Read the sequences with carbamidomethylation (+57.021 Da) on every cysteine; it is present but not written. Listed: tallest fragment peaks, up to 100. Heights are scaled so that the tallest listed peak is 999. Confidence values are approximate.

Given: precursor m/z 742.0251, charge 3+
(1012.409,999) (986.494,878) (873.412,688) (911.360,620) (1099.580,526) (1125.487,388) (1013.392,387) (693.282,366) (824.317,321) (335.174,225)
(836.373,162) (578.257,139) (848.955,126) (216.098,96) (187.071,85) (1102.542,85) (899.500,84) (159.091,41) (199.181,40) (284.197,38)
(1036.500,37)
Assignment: KMEGLGAGEILLTSMDQDGMK
Certainty: 0.90
Alternatives: nothing close
Mods: none
Chemical formula: C92H158N24O33S3
Calculated monoisotopic mass: 2223.0585 Da
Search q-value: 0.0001
Neutral mass: 2223.053 Da
Peak annotations: int(EG) (187.07), y3 (335.17), y5 (578.26), y6 (693.28), y7 (824.32), b9 (873.41), y8 (911.36), b10 (986.49), y9 (1012.41), b11 (1099.58), y10 (1125.49)

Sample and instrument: Sample species: Pseudomonas putida KT2440. Peptides were generated by digestion with trypsin. Acquisition was done on LTQ Orbitrap XL.